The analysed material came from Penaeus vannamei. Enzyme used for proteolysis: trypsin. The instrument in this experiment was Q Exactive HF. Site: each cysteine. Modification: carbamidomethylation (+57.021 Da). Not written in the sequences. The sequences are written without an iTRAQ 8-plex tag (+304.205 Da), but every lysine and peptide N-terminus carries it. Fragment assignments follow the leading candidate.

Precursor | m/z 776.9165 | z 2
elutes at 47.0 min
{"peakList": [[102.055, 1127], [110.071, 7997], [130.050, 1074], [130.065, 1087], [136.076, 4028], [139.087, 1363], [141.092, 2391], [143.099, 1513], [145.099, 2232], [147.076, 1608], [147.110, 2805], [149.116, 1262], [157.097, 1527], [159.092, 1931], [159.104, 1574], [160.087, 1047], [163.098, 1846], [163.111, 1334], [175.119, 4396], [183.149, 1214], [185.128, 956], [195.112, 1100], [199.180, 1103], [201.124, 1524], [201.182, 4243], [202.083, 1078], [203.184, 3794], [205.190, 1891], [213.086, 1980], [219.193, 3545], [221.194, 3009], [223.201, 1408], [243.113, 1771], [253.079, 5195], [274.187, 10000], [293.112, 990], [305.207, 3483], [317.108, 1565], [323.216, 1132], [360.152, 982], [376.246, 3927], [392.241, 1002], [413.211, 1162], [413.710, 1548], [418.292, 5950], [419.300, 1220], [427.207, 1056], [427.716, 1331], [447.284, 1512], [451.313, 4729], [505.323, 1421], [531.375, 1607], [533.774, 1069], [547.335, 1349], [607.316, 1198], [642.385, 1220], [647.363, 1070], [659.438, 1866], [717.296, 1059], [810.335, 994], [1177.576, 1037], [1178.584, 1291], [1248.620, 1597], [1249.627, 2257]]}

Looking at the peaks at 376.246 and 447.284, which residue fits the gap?
It works out to 71.038, which fits alanine (A) (residue mass 71.037).

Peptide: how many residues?
Its length is 12 residues.

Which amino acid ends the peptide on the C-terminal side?
Arginine (R).

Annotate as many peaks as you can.
| m/z | ion |
|---|---|
| 175.119 | y1 |
| 274.187 | y2 |
| 607.316 | y5 |
| 1177.576 | y11 |
| 376.246 | b1 |
| 447.284 | b2 |
| 647.363 | b4 |
| 102.055 | Imm-E |
| 1178.584 | y11 13C |

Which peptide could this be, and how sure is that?
1) AAAELGEAFDVR	near certain

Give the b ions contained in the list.
b1, b2 and b4.